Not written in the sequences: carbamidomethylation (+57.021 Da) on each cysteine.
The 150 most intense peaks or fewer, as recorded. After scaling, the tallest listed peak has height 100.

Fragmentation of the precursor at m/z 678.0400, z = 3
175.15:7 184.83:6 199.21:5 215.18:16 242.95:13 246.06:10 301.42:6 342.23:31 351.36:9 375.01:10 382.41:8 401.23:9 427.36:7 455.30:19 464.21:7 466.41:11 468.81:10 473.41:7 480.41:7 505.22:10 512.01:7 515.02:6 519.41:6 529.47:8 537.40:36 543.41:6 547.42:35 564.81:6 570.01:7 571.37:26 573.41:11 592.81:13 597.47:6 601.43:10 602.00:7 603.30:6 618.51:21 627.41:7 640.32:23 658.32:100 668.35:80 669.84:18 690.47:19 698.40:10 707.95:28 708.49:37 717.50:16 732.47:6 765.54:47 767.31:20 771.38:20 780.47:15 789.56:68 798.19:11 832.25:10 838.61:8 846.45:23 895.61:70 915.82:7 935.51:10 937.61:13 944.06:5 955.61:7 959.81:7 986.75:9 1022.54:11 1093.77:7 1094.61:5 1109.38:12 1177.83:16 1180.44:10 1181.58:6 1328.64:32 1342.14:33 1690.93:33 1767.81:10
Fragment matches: y4 = 466.41; y7 = 780.47; y10++ = 537.40; y11++ = 601.43; y11+++ = 401.23; y12++ = 658.32; y13++ = 707.95; y14++ = 789.56; y15 = 1690.93; y15++ = 846.45; y16++ = 895.61; y16+++ = 597.47; b3 = 342.23; b4 = 455.30; b6 = 717.50; a2 = 215.18; a4 = 427.36; y11-NH3++ or y11-H2O++ = 592.81
Proposed sequence: IEVIYVNKPPVINSSMTK, near certain, 99%
Modified residues: none; Chemical formula: C92H154N22O27S; Monoisotopic mass: 2031.1074 Da; Backbone bonds with an ion: 9 of 17; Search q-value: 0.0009; Source protein: Ig domain-containing protein (dnl_40960, A0A975GHS4); Observed mass: 2031.098 Da; Order not shown by the fragments: I1-E2, P9-V11, I12-S14, S15-K18

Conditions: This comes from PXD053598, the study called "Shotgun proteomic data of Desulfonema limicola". The sample was prepared from Desulfonema limicola str. Jadebusen. Sample conditions: strain: Jadebusen; material: cells; extract: whole-cell urea/thiourea lysate, tryptic in-solution digest (shotgun). Protease: trypsin. These spectra were measured on Bruker Daltonics amaZon series. Low-resolution MS/MS; allow 0.5 m/z on fragment masses.